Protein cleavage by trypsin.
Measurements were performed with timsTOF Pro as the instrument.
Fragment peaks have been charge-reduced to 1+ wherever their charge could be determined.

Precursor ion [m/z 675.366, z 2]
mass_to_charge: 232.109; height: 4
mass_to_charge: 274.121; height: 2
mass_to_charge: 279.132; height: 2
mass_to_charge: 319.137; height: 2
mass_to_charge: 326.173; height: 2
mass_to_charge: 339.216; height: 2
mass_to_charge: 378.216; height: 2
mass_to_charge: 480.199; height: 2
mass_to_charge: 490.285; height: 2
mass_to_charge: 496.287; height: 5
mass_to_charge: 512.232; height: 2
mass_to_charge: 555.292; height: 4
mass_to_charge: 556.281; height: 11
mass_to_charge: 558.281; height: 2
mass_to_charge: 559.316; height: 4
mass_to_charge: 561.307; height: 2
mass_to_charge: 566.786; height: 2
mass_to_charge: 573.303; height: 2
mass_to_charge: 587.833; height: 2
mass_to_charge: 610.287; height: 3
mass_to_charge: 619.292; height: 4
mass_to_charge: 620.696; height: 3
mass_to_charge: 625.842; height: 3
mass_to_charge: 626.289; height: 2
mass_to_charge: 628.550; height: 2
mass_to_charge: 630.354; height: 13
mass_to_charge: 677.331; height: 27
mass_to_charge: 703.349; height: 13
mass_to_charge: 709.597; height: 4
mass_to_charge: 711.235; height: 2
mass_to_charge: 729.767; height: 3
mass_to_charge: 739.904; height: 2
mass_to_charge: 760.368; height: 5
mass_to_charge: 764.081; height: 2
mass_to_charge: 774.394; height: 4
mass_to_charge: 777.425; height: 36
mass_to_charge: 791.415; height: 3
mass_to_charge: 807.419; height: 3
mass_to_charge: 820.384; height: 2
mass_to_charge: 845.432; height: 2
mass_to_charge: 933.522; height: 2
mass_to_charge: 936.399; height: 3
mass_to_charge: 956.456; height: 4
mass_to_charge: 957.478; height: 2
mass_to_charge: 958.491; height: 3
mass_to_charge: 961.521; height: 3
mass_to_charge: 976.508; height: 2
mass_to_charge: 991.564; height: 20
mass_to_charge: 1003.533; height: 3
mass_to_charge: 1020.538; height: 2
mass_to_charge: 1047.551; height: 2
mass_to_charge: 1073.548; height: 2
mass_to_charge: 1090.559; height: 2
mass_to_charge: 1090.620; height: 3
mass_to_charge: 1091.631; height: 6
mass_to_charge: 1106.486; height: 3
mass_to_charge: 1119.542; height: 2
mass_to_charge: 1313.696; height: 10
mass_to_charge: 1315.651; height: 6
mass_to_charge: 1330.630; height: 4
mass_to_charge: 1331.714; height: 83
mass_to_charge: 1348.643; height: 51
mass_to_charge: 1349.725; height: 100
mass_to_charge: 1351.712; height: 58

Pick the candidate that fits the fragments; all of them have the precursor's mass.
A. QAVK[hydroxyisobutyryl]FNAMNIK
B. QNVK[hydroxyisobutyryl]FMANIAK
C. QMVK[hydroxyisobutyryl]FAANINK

The answer is C, QMVK[hydroxyisobutyryl]FAANINK. Number of matched b and y ions: 1 for A, 1 for B and 9 for C.

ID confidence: fairly confident
Labelled peaks: 559.316: y5, 630.354: y6, 777.425: y7, 991.564: y8, 496.287: y8^2+, 1090.620: y9, 573.303: b4, 791.415: b6, 976.508: b8, 555.292: b4-18, 556.281: b4-17, 703.349: b5-17, 774.394: b6-17, 845.432: b7-17, 958.491: b8-18, 232.109: a2, 1349.725: prec